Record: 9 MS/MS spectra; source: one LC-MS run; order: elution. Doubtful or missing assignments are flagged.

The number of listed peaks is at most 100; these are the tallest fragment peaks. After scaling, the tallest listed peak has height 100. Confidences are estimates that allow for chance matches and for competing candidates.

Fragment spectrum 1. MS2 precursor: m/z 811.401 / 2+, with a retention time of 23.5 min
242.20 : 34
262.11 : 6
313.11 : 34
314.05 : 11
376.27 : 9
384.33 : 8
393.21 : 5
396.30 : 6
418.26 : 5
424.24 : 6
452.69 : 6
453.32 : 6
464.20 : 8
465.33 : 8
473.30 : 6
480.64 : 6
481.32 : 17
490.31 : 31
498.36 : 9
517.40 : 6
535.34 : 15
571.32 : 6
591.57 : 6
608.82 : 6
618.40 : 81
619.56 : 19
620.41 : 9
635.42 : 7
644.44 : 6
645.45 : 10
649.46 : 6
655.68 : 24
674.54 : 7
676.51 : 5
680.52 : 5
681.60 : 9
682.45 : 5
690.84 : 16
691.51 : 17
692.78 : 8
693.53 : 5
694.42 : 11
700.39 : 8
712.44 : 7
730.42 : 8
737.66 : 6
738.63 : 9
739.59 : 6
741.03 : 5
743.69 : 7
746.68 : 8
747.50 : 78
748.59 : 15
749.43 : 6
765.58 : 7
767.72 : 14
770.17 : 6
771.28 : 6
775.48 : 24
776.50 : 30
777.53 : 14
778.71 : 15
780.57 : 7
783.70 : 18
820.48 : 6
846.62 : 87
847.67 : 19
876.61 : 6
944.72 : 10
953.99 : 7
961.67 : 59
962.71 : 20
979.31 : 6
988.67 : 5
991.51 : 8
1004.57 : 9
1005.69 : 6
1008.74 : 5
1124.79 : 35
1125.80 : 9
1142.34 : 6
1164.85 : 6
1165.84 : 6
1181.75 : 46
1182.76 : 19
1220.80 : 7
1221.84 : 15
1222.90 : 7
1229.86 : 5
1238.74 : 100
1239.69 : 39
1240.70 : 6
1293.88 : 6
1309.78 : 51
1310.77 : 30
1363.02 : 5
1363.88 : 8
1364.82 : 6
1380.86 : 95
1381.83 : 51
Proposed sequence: [+57.0215]-ALAAGGYDVEKNNSR
Conf.: 65%
Assignments: y3 at 376.27, y4 at 490.31, y5 at 618.40, y6 at 747.50, y7 at 846.62, y8 at 961.67, y9 at 1124.79, y10 at 1181.75, y10++ at 591.57, y11 at 1238.74, y12 at 1309.78, y12++ at 655.68, y13 at 1380.86, b2 at 242.20, b4 at 384.33, b6 at 498.36, b8 at 776.50, b10 at 1004.57, y6-NH3 at 730.42, y11-H2O at 1220.80, y14-H2O++ at 738.63, y8++ or b6-NH3 at 481.32, y5 13C at 619.56, y6 13C at 748.59, b8 13C at 777.53, y7 13C at 847.67, y8 13C at 962.71, b10 13C at 1005.69, y9 13C at 1125.80, y10 13C at 1182.76, y11 13C at 1239.69, y12 13C at 1310.77, y13 13C at 1381.83

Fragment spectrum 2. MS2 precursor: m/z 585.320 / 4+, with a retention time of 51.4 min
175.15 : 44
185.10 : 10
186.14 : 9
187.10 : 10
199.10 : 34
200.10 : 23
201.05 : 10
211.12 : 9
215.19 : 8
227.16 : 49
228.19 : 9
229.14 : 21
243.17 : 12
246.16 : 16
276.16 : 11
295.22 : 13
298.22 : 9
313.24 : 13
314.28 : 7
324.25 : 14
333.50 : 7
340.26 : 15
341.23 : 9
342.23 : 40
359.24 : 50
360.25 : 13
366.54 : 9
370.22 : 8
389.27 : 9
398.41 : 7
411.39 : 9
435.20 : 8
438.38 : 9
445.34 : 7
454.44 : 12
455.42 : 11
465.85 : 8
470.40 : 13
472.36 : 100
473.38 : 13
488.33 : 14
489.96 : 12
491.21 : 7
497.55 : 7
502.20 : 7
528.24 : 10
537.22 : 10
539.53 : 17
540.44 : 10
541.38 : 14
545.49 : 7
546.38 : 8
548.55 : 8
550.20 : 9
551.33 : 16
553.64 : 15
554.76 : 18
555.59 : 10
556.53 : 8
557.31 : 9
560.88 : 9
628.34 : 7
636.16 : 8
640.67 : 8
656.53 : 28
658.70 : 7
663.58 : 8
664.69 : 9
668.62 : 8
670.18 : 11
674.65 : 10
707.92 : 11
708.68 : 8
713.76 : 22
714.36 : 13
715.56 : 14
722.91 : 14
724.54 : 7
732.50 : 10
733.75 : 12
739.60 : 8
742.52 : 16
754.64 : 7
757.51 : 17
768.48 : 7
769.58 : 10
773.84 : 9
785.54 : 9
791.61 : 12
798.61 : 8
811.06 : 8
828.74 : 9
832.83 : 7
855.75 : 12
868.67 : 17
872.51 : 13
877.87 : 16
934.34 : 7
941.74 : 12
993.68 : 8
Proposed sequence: no confident match

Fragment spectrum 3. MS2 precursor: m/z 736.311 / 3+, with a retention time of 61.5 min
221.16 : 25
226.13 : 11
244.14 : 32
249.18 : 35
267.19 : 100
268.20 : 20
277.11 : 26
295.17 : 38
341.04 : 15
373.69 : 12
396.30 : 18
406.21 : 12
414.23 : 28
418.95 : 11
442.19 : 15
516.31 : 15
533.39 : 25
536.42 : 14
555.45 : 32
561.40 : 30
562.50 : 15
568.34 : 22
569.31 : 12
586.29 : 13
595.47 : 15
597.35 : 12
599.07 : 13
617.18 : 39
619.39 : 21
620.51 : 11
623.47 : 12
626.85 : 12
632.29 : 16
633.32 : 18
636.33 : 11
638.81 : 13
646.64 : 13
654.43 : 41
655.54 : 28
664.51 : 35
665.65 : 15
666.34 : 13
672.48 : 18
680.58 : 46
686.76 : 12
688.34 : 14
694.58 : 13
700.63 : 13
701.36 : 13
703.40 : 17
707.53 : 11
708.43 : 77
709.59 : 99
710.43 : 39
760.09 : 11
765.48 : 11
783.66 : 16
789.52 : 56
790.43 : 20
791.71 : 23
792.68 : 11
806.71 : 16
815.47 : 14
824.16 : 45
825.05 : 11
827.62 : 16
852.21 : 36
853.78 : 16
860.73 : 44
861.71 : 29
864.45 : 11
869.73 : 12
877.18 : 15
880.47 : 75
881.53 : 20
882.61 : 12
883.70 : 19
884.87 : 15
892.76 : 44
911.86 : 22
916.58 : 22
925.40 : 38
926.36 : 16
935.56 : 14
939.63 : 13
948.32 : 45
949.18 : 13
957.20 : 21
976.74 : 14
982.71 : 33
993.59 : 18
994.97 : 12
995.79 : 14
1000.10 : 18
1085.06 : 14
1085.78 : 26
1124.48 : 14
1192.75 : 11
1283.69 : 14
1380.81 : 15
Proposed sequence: FFEHFGDLSNADAVM[+15.9949]NNPK with a calcium ion in place of two protons (+37.947 Da) (unlocalised)
Conf.: 90%
Assignments: y2 at 244.14, y5 at 619.39, y7 at 789.52, y12++ at 664.51, y15++ at 824.16, y16++ at 892.76, y17++ at 957.20, b2 at 295.17, b4 at 561.40, b5 at 708.43, b6 at 765.48, b7 at 880.47, b8 at 993.59, b11++ at 633.32, b17++ at 982.71, b16-H2O++ at 916.58, a2 at 267.19, a3 at 396.30, a4 at 533.39, b16++ or y8-NH3 at 925.40, b4 13C at 562.50, y5 13C at 620.51, y7 13C at 790.43, b7 13C at 881.53

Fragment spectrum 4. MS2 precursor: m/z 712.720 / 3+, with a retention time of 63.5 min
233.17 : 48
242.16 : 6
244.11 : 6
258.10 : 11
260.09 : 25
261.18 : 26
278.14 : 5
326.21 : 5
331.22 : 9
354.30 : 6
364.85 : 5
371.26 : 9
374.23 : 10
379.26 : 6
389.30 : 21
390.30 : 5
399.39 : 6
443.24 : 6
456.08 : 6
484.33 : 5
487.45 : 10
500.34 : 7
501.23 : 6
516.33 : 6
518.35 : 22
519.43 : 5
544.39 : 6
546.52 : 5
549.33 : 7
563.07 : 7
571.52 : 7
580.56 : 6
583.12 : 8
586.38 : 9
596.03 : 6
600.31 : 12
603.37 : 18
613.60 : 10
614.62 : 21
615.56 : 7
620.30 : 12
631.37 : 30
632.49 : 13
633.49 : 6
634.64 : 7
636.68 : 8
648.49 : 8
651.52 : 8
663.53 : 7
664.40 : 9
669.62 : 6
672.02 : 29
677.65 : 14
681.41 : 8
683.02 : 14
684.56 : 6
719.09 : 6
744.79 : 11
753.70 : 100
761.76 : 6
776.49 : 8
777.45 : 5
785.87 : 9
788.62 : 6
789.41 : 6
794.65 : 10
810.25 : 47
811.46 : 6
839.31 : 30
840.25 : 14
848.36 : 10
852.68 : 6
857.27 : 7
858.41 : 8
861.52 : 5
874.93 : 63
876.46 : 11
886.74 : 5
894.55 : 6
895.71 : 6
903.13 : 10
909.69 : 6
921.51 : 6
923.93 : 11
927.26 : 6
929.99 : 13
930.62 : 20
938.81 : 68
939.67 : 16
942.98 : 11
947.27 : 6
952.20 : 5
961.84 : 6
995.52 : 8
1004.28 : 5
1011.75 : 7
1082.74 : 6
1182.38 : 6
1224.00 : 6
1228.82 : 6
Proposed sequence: FLQEIYNSNNQK[+57.0215]IINLK
Conf.: 65%
Assignments: y2 at 260.09, y3 at 374.23, y4 at 487.45, y5 at 600.31, y9++ at 571.52, y10 at 1228.82, y11++ at 672.02, y12++ at 753.70, y13++ at 810.25, y14++ at 874.93, y15++ at 938.81, b2 at 261.18, b3 at 389.30, b4 at 518.35, b5 at 631.37, y2-H2O at 242.16, b3-H2O at 371.26, b4-H2O at 500.34, b6-H2O at 776.49, a2 at 233.17, b10-H2O++ or a5 at 603.37, b8 or b16++ at 995.52, b3 13C at 390.30, b4 13C at 519.43, b5 13C at 632.49

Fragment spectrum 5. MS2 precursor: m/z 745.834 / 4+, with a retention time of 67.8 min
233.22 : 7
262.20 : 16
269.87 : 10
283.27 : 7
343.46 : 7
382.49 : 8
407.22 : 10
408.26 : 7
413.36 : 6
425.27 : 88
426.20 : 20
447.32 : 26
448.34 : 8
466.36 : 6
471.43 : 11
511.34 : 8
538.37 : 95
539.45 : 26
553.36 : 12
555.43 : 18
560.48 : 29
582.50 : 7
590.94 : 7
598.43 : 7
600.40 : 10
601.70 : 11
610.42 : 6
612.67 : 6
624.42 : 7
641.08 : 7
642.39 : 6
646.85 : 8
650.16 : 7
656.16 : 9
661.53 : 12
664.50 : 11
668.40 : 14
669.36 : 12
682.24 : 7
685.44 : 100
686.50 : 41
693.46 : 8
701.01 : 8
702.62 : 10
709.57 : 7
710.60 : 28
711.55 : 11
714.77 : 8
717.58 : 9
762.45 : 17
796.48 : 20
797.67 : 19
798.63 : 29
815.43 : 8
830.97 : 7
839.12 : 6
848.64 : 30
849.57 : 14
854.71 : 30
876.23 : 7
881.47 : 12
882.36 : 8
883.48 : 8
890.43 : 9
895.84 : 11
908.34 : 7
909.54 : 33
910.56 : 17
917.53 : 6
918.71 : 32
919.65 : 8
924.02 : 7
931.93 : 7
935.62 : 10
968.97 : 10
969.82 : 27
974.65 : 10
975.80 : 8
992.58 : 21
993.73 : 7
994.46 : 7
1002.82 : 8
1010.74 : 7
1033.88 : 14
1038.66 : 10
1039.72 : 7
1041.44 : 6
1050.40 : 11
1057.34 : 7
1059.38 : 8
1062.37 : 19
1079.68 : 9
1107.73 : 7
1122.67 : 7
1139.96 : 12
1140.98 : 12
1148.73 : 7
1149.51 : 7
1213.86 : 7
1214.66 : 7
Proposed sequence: QPESEDKYGTTTSQLDADGSYFLYSR plus a sodium ion in place of a proton (+21.982 Da), site not determined
Conf.: 90%
Assignments: y2 at 262.20, y3 at 425.27, y4 at 538.37, y4++ at 269.87, y5 at 685.44, y6 at 848.64, y7 at 935.62, y8 at 992.58, b5-H2O at 553.36, b7-H2O at 796.48, y5-NH3 or b6-H2O at 668.40, y3 13C at 426.20, y4 13C at 539.45, y5 13C at 686.50, y6 13C at 849.57, y8 13C at 993.73

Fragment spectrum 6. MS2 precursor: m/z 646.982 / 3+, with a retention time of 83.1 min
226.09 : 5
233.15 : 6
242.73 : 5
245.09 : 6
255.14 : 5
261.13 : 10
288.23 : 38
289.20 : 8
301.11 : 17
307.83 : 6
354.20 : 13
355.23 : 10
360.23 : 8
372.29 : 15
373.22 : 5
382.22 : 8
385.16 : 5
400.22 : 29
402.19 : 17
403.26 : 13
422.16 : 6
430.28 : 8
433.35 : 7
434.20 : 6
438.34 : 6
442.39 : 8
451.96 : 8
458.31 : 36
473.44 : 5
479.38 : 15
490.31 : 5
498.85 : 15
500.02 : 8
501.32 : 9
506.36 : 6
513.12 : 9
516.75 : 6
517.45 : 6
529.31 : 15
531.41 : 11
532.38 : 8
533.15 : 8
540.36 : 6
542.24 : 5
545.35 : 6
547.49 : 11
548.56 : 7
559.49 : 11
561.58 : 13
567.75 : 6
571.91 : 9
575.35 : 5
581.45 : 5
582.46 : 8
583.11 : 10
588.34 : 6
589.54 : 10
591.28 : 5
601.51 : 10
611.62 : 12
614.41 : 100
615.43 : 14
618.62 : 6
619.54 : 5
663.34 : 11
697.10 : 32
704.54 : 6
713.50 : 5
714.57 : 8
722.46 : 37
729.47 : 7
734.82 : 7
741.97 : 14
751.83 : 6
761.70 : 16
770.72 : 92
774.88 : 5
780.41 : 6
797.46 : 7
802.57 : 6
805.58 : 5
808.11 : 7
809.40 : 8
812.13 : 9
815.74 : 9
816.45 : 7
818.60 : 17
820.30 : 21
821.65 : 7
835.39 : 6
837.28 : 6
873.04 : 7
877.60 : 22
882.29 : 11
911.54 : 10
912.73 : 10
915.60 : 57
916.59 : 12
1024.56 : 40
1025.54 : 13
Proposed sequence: GGADVFVENLPGFPDNIR, carrying a sodium ion in place of a proton (+21.982 Da) at an undetermined site
Conf.: 90%
Assignments: y2 at 288.23, y3 at 402.19, y4 at 517.45, y5 at 614.41, y7 at 818.60, y8 at 915.60, y8++ at 458.31, y10++ at 571.91, y12++ at 697.10, y13++ at 770.72, y14++ at 820.30, y15++ at 877.60, b4 at 301.11, b5 at 400.22, b6 at 547.49, b8 at 797.46, b9 at 911.54, b10 at 1024.56, b10++ at 513.12, b11++ at 561.58, b13++ at 663.34, b5-H2O at 382.22, b6-H2O at 529.31, y6 or y13-H2O++ at 761.70, y5 13C at 615.43, y8 13C at 916.59, b10 13C at 1025.54

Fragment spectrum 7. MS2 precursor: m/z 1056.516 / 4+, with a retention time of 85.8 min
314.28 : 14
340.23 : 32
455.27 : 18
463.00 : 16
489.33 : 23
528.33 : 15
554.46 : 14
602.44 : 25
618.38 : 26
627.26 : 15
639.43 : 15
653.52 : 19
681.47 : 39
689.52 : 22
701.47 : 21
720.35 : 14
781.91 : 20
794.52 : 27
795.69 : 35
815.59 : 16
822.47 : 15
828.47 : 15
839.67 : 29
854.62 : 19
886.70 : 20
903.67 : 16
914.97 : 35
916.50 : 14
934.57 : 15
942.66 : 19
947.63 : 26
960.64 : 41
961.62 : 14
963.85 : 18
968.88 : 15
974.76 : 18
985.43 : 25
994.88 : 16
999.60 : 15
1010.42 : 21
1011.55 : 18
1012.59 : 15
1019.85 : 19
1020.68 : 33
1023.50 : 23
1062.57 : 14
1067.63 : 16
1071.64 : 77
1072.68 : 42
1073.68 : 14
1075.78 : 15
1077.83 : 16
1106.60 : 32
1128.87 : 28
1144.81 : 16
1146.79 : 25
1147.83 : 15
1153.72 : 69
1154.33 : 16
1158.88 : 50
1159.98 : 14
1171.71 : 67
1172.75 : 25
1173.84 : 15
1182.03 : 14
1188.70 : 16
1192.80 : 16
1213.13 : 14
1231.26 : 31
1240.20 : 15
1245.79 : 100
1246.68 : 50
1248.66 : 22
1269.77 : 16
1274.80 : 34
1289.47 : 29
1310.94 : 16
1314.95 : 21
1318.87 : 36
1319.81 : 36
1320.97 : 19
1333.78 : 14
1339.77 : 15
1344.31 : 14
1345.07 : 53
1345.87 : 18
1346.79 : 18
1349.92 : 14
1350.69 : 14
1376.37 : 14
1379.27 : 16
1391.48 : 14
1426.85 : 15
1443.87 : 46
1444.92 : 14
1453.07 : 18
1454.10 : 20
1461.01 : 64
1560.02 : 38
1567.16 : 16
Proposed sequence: HGYPLIIYDVFPDAC[+57.0215]KEFLDAGEQVVSSPADVAEKADR at M+1
Conf.: 99%
Formula: C189H285N47O61S
Intensity explained: 34%
Residues the ladder does not order: H1-P4, Y8-V10, P12-C15, K16-Q24, P29-A30, D31-V32, K35-R38
Assignments: y4 at 489.33, y5 at 618.38, y6 at 689.52, y8 at 903.67, y10 at 1071.64, y12 at 1245.79, y14 at 1443.87, y23++ at 1231.26, y27++ at 1453.07, b4 at 455.27, b6 at 681.47, b7 at 794.52, b10 at 1171.71, b11 at 1318.87, y14-NH3 at 1426.85, b3-H2O at 340.23, b10-H2O at 1153.72, b20-H2O++ at 1188.70, a6 at 653.52, b10 13C at 1172.75, y12 13C at 1246.68, b11 13C at 1319.81, y14 13C at 1444.92

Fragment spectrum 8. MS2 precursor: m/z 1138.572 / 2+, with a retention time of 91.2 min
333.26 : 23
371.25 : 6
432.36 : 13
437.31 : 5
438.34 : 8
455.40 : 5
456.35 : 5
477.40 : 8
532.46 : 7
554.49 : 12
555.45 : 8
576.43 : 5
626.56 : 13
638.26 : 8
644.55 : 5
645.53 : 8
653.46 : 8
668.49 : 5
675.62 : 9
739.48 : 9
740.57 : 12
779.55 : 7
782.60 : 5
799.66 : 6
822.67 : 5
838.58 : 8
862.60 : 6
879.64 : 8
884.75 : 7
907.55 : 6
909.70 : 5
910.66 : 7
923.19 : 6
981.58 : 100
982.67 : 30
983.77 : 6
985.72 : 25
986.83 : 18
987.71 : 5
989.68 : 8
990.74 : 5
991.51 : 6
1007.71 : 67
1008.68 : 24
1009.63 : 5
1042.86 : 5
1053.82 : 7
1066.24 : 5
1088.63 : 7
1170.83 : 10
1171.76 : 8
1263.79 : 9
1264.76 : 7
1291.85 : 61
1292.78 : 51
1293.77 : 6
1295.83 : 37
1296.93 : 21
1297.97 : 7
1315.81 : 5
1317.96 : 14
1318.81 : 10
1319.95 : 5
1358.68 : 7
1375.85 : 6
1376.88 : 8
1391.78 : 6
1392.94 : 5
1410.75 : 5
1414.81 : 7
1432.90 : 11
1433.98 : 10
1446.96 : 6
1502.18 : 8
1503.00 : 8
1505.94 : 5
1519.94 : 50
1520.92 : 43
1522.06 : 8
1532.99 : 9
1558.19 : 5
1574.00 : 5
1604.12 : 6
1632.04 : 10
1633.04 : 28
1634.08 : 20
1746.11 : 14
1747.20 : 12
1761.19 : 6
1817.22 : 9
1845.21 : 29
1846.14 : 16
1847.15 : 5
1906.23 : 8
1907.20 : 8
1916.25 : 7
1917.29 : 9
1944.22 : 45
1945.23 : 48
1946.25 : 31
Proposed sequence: ATVVC[+57.0215]LISDFYPGSVNVVWK and a sodium ion in place of a proton (+21.982 Da), position not fixed by the fragments
Conf.: 90%
Assignments: y2 at 333.26, y3 at 432.36, y5 at 645.53, y9 at 985.72, y11 at 1295.83, y12 at 1432.90, y13 at 1519.94, y14 at 1633.04, y16 at 1906.23, b4 at 371.25, b6 at 644.55, b9 at 981.58, b11 at 1291.85, b14 at 1532.99, b15 at 1632.04, b17 at 1845.21, b18 at 1944.22, y12-H2O at 1414.81, b6-H2O at 626.56, b7-H2O at 739.48, a11 at 1263.79, a18 at 1916.25, y15 or b16 at 1746.11, b9 13C at 982.67, y9 13C at 986.83, b11 13C at 1292.78, y11 13C at 1296.93, y12 13C at 1433.98, y13 13C at 1520.92, y14 13C at 1634.08, b17 13C at 1846.14, y16 13C at 1907.20, b18 13C at 1945.23

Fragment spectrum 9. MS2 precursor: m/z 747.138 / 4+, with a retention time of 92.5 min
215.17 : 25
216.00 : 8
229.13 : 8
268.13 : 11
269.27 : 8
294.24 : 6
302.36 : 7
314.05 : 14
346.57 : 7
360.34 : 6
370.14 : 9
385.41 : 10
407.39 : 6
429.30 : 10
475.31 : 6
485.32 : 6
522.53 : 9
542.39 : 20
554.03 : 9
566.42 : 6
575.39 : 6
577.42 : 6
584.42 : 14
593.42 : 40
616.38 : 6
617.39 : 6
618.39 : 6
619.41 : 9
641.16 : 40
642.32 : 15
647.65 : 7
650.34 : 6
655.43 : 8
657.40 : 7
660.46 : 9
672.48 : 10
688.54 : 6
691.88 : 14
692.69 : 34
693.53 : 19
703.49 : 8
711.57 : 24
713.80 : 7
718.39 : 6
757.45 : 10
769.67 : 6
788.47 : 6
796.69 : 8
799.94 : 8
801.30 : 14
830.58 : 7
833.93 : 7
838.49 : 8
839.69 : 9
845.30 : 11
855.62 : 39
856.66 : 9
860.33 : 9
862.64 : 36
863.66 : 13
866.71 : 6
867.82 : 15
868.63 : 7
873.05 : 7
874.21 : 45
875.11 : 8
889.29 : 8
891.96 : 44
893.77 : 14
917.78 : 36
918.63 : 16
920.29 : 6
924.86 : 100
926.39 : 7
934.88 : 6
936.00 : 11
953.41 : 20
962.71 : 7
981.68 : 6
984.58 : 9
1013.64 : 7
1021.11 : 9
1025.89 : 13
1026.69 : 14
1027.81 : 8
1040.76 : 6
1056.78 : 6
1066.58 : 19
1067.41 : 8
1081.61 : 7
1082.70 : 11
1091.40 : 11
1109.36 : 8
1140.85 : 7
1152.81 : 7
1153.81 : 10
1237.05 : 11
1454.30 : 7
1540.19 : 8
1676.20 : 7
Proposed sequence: unknown

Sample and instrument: The sample under study is from Ovis aries. Granulosa cells lysed in SDS buffer; 50 µg protein run on SDS-PAGE, cut into 4 strips, in-gel reduced, alkylated, trypsin digested, C18 cleaned; nanoLC (C18, 90 min gradient) on LTQ Orbitrap Velos Pro, positive DDA top-20 CID. Sample details: strain: Ile-de-France; material: granulosa cells from preovulatory follicles; fraction: gel band 3. Enzyme used for proteolysis: trypsin. Mass spectrometer: LTQ Orbitrap Velos. Fragment masses are of low resolution, good to about 0.5 m/z.